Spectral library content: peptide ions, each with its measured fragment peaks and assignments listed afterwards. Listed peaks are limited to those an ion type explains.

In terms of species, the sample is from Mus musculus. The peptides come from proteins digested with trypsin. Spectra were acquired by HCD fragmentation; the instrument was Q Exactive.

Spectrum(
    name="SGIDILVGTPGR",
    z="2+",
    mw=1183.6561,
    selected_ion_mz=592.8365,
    ms2=[(143.119, 0.05, "internal GI-CO"), (145.061, 0.05, "b2+"), (171.113, 0.03, "internal GI"), (175.119, 0.09, "y1+"), (201.123, 0.13, "internal ID-CO"), (227.175, 0.06, "internal IL"), (229.118, 0.17, "internal ID"), (230.150, 0.04, "a3+"), (258.144, 0.21, "b3+"), (286.140, 0.09, "internal GID"), (312.166, 0.17, "y3-NH3+"), (329.192, 0.26, "y3+"), (342.202, 0.12, "internal IDI"), (355.160, 0.20, "b4-H2O+"), (371.230, 0.04, "internal LVGT"), (373.171, 0.68, "b4+"), (399.224, 0.03, "internal GIDI"), (430.241, 0.13, "y4+"), (458.261, 0.17, "a5+"), (468.245, 0.15, "b5-H2O+"), (486.256, 0.24, "b5+"), (487.262, 1.00, "y5+"), (568.322, 0.05, "y6-H2O+"), (571.343, 0.06, "a6+"), (581.328, 0.04, "b6-H2O+"), (586.330, 0.89, "y6+"), (599.341, 0.10, "b6+"), (681.402, 0.08, "y7-H2O+"), (698.404, 0.02, "b7+"), (699.414, 0.96, "y7+"), (812.498, 0.21, "y8+"), (927.524, 0.36, "y9+")]
)
Chance of being right: 99%

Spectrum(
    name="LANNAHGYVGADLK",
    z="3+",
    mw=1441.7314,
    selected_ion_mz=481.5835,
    ms2=[(110.072, 0.22, "immonium H"), (129.066, 0.08, "internal GA"), (129.102, 0.80, "y1-H2O+"), (130.086, 0.43, "y1-NH3+"), (136.076, 0.09, "immonium Y"), (147.113, 0.82, "y1+"), (157.133, 0.64, "a2+"), (185.128, 0.26, "b2+"), (186.087, 0.09, "internal AN"), (229.093, 0.17, "internal NN"), (242.186, 0.13, "y2-H2O+"), (244.093, 0.08, "internal GAD"), (260.197, 1.00, "y2+"), (300.129, 0.14, "internal ANN"), (375.224, 0.07, "y3+"), (437.187, 0.06, "internal NNAH"), (503.280, 0.18, "y5+"), (572.790, 0.07, "y11++"), (602.349, 0.09, "y6+"), (629.811, 0.27, "y12++"), (656.818, 0.08, "y13-NH3++"), (665.329, 0.37, "y13++"), (765.407, 0.05, "y7+"), (822.433, 0.29, "y8+"), (959.491, 0.21, "y9+"), (1030.521, 0.05, "y10+")]
)
Chance of being right: 99%